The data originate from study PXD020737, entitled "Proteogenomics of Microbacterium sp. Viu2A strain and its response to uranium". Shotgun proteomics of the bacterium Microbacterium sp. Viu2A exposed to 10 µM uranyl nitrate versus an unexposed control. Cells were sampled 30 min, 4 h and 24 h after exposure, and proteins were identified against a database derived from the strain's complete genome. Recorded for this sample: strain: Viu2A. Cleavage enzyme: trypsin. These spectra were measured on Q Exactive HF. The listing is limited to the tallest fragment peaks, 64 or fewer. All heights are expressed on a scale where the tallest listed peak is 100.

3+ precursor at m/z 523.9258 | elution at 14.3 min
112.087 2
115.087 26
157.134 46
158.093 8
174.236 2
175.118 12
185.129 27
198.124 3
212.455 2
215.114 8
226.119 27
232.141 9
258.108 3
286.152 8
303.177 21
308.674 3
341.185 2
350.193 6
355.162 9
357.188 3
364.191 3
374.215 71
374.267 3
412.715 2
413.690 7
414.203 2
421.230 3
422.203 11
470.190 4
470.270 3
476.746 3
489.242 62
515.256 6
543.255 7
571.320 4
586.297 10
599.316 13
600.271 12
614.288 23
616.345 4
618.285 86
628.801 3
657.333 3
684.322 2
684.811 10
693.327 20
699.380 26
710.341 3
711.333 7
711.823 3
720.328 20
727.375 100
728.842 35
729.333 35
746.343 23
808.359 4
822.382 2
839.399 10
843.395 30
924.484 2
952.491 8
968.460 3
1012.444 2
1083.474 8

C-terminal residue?
Arginine, i.e. R.

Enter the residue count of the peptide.
14 residues long.

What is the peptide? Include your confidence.
IAEREQPQEDAAGR
Match probability: 99%
Competing matches: n/a

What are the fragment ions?
727.375 = b6, 618.285 = y6, 374.215 = y4, 489.242 = y5, 157.134 = a2, 728.842 = y13²⁺, 843.395 = y8, 226.119 = QP internal, 185.129 = b2, 699.380 = a6, 746.343 = y7, 303.177 = y3, 693.327 = y12²⁺, 720.328 = y13-NH3²⁺, 599.316 = b5, 175.118 = y1, 600.271 = y6-H2O, 422.203 = y8²⁺, 684.811 = y12-NH3²⁺, 232.141 = y2, 355.162 = EQP internal, 286.152 = y3-NH3, 215.114 = y2-NH3, 1083.474 = y10-NH3, 158.093 = y1-NH3, 952.491 = b8, 413.690 = y8-NH3²⁺, 543.255 = EREQ internal, 470.190 = PQED internal, 571.320 = a5, 198.124 = QP-CO internal, 470.270 = b4, 357.188 = y4-NH3, 364.191 = b6²⁺, 258.108 = EQ internal, 710.341 = b6-NH3, 628.801 = y11²⁺, 476.746 = b8²⁺, 684.322 = y12-H2O²⁺, 112.087 = immonium R-NH3, 412.715 = b7²⁺

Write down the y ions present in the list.
y1, y2, y3, y4, y5, y6, y7, y8, y11, y12 and y13.

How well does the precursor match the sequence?
That is an error of +0.8 ppm, since the calculated m/z is 523.9254.

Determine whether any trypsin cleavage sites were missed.
missed=1; after R4.

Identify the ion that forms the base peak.
m/z 727.375, ion b6, the first 6 residues (IAEREQ), charge 1+.